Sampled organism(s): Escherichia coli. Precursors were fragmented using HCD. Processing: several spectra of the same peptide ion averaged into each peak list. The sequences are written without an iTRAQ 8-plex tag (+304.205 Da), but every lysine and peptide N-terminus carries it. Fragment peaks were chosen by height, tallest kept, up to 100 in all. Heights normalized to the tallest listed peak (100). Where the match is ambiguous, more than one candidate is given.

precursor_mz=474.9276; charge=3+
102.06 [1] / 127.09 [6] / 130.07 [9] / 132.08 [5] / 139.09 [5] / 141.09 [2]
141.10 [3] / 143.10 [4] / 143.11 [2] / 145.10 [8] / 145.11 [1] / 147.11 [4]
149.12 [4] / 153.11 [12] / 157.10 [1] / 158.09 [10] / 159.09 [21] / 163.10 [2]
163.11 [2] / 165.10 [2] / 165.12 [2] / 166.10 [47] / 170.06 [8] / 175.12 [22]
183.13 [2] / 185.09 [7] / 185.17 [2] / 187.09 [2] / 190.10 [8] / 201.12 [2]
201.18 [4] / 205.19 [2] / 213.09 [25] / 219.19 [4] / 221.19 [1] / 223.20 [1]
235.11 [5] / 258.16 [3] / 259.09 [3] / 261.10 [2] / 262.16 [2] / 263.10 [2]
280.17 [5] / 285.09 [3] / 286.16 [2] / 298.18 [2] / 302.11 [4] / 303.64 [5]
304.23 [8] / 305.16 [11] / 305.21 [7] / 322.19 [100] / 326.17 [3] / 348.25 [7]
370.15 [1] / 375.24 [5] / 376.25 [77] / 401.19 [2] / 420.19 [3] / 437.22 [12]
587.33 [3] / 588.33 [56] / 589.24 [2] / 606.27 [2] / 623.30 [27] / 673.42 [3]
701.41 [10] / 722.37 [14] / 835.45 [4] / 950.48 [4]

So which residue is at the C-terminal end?
Arginine, R.

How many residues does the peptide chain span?
The peptide is 9 residues long.

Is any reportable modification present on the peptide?
No.

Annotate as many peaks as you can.
175.12 = y1, 322.19 = y2, 437.22 = y3, 623.30 = y4, 722.37 = y5, 835.45 = y6, 950.48 = y7, 376.25 = b1, 588.33 = b3, 701.41 = b4, 158.09 = y1-NH3, 305.16 = y2-NH3, 420.19 = y3-NH3, 606.27 = y4-NH3, 303.64 = y4-NH3^2+, 348.25 = a1, 673.42 = a4, 185.09 = int. PD-CO, 213.09 = int. PD, 235.11 = int. DF-CO, 258.16 = int. VW-CO, 263.10 = int. DF, 286.16 = int. VW, 302.11 = int. WD, 326.17 = int. PDI, 401.19 = int. VWD, 159.09 = imm. W, 305.21 = cleaved tag

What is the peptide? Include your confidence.
APDIVWDFR [99%]

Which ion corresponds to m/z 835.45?
The ion observed at m/z 835.45 is y6. It represents the last 6 residues (IVWDFR), charge 1+.

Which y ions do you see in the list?
y1, y2, y3, y4, y5, y6 and y7.

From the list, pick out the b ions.
b1, b3 and b4.